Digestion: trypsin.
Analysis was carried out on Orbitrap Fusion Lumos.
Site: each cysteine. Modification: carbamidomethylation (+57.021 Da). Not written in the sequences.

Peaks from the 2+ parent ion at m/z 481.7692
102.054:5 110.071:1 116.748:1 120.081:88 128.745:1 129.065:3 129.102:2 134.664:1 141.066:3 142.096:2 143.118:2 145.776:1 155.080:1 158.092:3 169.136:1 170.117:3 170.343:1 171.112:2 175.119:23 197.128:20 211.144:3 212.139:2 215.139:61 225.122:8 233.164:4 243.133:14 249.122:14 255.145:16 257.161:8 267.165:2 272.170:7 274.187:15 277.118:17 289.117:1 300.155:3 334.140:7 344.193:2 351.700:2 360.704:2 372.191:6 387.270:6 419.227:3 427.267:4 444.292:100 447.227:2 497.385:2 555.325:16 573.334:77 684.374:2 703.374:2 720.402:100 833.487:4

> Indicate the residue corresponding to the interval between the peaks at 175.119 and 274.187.
Observed 99.068, residue mass 99.068, matched to valine (V).

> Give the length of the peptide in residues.
Residue count: 8.

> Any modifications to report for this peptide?
None to report.

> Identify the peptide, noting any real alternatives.
ELFEGIVR
Confidence: confident

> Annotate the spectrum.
{"175.119": "y1", "274.187": "y2", "387.270": "y3", "444.292": "y4", "573.334": "y5", "720.402": "y6", "360.704": "y6 2+", "833.487": "y7", "243.133": "b2", "158.092": "y1-NH3", "257.161": "y2-NH3", "427.267": "y4-NH3", "555.325": "y5-H2O", "703.374": "y6-NH3", "351.700": "y6-H2O 2+", "225.122": "b2-H2O", "372.191": "b3-H2O", "102.054": "a1", "215.139": "a2", "143.118": "internal GI-CO", "171.112": "internal GI", "249.122": "internal FE-CO", "277.118": "internal FE", "300.155": "internal EGI", "334.140": "internal FEG", "120.081": "imm F"}